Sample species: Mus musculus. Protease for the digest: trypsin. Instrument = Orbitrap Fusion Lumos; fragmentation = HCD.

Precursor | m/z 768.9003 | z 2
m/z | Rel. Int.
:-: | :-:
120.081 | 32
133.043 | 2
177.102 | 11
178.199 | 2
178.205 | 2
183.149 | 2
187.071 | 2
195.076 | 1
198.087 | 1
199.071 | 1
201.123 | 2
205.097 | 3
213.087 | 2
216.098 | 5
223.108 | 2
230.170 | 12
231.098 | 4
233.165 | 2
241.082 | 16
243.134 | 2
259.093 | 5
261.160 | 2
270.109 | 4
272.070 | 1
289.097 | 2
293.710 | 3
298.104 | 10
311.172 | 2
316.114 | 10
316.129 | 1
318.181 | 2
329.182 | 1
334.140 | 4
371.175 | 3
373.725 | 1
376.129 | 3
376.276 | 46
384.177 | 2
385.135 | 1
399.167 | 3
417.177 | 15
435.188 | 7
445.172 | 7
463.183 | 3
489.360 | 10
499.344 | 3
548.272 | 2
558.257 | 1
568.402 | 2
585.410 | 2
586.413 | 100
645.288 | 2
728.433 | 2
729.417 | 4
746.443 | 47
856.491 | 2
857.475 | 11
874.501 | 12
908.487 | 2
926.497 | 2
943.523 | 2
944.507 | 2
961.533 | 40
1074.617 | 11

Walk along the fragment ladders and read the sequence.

In neutral form, the 2+ precursor at m/z 768.9003 has a mass of 1535.786 Da.

y series, read from the C-terminus, starting from water plus a proton (19.018):
y1 376.276: +357.258 = K(+229.16)
y2 489.360: +113.084 = L/I
y3 586.413: +97.053 = P
y4 746.443: +160.030 = C(+57.02)
y5 874.501: +128.058 = Q
y6 961.533: +87.032 = S
y7 1074.617: +113.084 = L/I
Gap from the last y ion to MH+: 462.18 = residues left unassigned

b ladder (N-terminus first), start = proton (1.007):
b2 259.093: +258.086 = tentatively E + E
b3 316.114: +57.021 = G
b4 463.183: +147.069 = F

These singly charged ions give only part of the sequence: [258.086]GFLSQC(+57.02)PLK(+229.16). Mass does not tell L from I, so L stands for either.

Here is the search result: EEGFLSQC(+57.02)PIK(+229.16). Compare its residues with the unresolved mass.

- EE: calculated 258.085, observed 258.086
Total: 1535.786 Da calculated, 1535.786 Da from the precursor.

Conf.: high, 99%
Ions assigned: 586.41 (y3) | 746.44 (y4) | 376.28 (y1) | 961.53 (y6) | 120.08 (immonium F) | 241.08 (b2-H2O) | 874.50 (y5) | 230.17 (intact tag) | 177.10 (int GF-CO) | 857.48 (y5-NH3) | 1074.62 (y7) | 489.36 (y2) | 298.10 (b3-H2O) | 316.11 (b3) | 445.17 (b4-H2O) | 435.19 (a4) | 259.09 (b2) | 216.10 (int SQ) | 729.42 (y4-NH3) | 231.10 (a2) | 334.14 (int EGF) | 376.13 (int SQC(+57.02)) | 205.10 (int GF) | 463.18 (b4) | 371.18 (int C(+57.02)PI) | 201.12 (int LS) | 943.52 (y6-H2O) | 944.51 (y6-NH3) | 233.17 (int FL-CO) | 187.07 (int EG) | 133.04 (immonium C(cam)) | 318.18 (int GFL) | 728.43 (y4-H2O) | 645.29 (b6-H2O) | 289.10 (int QC(+57.02)) | 568.40 (y3-H2O) | 261.16 (int FL) | 311.17 (int LSQ-H2O) | 558.26 (b5-H2O) | 329.18 (int LSQ) | 316.13 (int EGF-H2O) | 198.09 (int SQ-H2O)